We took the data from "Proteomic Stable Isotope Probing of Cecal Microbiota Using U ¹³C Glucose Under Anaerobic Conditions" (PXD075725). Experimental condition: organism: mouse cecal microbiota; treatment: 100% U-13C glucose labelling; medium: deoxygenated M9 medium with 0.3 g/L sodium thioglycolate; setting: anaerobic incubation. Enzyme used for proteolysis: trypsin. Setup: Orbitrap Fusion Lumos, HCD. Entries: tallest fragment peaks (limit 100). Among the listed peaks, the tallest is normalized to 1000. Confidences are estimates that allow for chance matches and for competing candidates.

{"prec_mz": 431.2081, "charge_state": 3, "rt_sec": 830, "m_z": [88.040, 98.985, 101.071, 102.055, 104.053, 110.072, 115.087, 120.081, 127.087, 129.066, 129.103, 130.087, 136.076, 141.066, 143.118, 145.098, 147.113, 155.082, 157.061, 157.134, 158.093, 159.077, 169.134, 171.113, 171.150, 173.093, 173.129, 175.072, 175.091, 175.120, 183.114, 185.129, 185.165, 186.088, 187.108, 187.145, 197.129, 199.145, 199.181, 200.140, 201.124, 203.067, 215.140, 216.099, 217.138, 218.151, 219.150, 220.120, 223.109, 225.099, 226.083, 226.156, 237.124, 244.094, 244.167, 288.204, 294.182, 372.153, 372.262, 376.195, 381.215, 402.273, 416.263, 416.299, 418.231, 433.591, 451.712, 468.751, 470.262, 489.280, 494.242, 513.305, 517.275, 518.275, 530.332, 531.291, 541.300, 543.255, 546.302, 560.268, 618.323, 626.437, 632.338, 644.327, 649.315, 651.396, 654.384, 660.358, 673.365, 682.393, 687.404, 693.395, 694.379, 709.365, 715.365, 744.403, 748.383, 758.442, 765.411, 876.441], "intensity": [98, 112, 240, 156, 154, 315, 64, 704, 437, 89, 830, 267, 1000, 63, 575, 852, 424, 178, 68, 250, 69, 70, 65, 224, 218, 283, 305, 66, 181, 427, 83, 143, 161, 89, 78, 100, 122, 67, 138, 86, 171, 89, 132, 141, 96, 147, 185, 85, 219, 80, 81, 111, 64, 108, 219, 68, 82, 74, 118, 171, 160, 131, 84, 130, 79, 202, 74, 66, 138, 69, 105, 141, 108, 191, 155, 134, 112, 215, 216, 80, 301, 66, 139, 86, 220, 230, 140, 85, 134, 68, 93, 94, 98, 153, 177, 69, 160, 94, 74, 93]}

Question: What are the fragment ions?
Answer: 147.11 is y1; 294.18 is y2; 381.22 is y3; 518.28 is y4; 649.32 is y5; 748.38 is y6; 876.44 is y7; 560.27 is y9^2; 173.09 is b2; 129.10 is y1-18; 130.09 is y1-17; 494.24 is y8-18^2; 155.08 is b2-18; 145.10 is a2; 372.15 is int(NEQ); 101.07 is immonium Q; 102.06 is immonium E; 104.05 is immonium M; 110.07 is immonium H; 120.08 is immonium F

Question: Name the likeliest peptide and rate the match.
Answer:
1) TANEQVMHSFK (99%)

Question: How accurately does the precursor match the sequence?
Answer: From the calculated m/z, 431.2082, an error of -0.2 ppm follows.

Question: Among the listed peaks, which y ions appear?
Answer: y1, y2, y3, y4, y5, y6, y7 and y9.